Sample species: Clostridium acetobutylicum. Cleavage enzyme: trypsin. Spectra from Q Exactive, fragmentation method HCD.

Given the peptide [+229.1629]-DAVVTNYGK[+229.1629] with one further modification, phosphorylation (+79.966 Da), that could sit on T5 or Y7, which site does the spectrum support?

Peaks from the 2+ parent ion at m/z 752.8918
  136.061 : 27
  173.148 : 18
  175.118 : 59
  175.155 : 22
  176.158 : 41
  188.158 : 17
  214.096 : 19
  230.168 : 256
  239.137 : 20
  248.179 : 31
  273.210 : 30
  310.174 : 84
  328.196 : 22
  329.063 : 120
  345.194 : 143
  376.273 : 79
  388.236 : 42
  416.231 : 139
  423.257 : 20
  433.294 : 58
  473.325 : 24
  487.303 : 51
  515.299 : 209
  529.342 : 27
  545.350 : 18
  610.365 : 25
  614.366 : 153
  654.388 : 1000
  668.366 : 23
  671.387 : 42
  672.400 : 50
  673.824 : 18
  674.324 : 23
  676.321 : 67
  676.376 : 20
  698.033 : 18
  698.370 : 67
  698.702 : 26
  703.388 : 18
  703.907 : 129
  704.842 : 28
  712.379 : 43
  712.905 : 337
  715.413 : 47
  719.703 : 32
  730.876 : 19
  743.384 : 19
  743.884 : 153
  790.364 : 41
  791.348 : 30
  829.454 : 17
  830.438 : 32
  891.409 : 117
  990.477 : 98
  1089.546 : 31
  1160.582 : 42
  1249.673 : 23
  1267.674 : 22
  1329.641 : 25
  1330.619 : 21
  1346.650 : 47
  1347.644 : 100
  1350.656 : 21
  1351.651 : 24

ion(s): y3 at 676.321, b5 at 715.413 and y4 at 790.364 | fits: Y7 | does not fit: T5. The site is Y7, and the peptide is written [+229.1629]-DAVVTNY[+79.9663]GK[+229.1629].

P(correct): 99%
Explained peaks:
230.168: tag ion
345.194: b1
376.273: y1
388.236: a2
416.231: b2
433.294: y2
487.303: a3
515.299: b3
614.366: b4
676.321: y3
703.907: precursor-98^2+
715.413: b5
743.884: precursor-18^2+
790.364: y4
829.454: b6
891.409: y5
990.477: y6
1089.546: y7
1160.582: y8